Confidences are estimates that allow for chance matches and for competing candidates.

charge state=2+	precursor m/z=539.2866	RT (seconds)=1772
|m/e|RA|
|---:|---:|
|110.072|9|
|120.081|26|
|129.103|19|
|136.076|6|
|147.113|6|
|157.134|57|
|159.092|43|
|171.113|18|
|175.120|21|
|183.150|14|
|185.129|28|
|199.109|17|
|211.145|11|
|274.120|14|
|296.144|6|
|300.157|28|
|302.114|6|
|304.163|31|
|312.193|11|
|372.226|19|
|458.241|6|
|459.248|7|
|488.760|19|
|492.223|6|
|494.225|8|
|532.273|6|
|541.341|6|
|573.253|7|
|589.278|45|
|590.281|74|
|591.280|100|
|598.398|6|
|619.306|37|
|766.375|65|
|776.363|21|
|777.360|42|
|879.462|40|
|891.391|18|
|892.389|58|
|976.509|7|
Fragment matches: immonium F 120.08 | a2 171.11 | y1 175.12 | b2 199.11 | y2 304.16 | b3 312.19 | y8++ 488.76 | y4 532.27 | y5 619.31 | y6 766.38 | y7 879.46 | y8 976.51
First choice: TPLFSLDER
Chance of being right: 99%
Formula: C48H76N12O16
Backbone bonds with an ion: 7 of 8
Precursor neutral mass: 1076.559 Da

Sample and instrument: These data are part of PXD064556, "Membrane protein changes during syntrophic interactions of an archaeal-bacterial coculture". Organisms in this study: Nitratidesulfovibrio vulgaris str. Hildenborough and Methanococcus maripaludis S2. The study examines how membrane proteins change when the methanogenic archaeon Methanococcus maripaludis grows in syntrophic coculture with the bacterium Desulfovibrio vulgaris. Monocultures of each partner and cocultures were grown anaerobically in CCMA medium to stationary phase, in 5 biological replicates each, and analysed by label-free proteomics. Sample details: material: whole cells; medium: CCMA medium, anaerobic, 37 °C; time: stationary phase. Digest: trypsin. Spectra were recorded on Orbitrap Exploris 480 using HCD fragmentation.